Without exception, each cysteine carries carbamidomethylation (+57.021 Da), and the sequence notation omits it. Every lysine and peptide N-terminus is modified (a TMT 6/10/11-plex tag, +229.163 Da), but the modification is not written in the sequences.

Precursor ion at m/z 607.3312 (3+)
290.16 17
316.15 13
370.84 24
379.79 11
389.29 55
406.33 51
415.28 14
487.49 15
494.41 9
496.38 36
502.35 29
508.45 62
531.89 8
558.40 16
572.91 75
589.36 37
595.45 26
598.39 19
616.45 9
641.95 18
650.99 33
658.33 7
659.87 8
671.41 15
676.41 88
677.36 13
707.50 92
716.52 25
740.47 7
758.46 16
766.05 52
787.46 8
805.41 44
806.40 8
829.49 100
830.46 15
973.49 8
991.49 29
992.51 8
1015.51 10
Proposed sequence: SLQLSAWESSIVDR
Conf.: 99%
Formula: C77[13C]4H131N20[15N]O26 | Intensity explained: 86% | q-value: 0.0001 | Protein: MAP7 domain-containing protein 1 (MAP7D1, Q3KQU3) | Precursor neutral mass: 1818.972 Da
Ions assigned: 290.16 (y2) | 379.79 (b5(2+)) | 389.29 (y3) | 415.28 (b6(2+)) | 487.49 (y8-H2O(2+)) | 496.38 (y8(2+)) | 502.35 (y4) | 508.45 (b7(2+)) | 531.89 (y9(2+)) | 558.40 (b3) | 572.91 (b8(2+)) | 589.36 (y5) | 616.45 (b9(2+)) | 650.99 (b10-H2O(2+)) | 658.33 (y6-H2O) | 659.87 (b10(2+)) | 671.41 (b4) | 676.41 (y6) | 677.36 (y6 M+1) | 707.50 (b11-H2O(2+)) | 716.52 (b11(2+)) | 740.47 (b5-H2O) | 758.46 (b5) | 766.05 (b12(2+)) | 787.46 (y7-H2O) | 805.41 (y7) | 806.40 (y7 M+1) | 829.49 (b6) | 830.46 (b6 M+1) | 973.49 (y8-H2O) | 991.49 (y8) | 992.51 (y8 M+1) | 1015.51 (b7)

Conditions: The sample was sourced from Homo sapiens. The sample: run type: fraction series; strain: Jurkat; material: cells; health: T-cell acute lymphoblastic leukemia cell line; time: 4 hours; tmt channels: vehicle (DMSO) x3, ALV1 1 µM, ALV2 1 µM; fraction: 3. The proteins were cleaved with trypsin. Acquisition details: instrument Orbitrap Fusion Lumos, fragmentation CID. The fragment scans are low resolution (about ±0.5 m/z).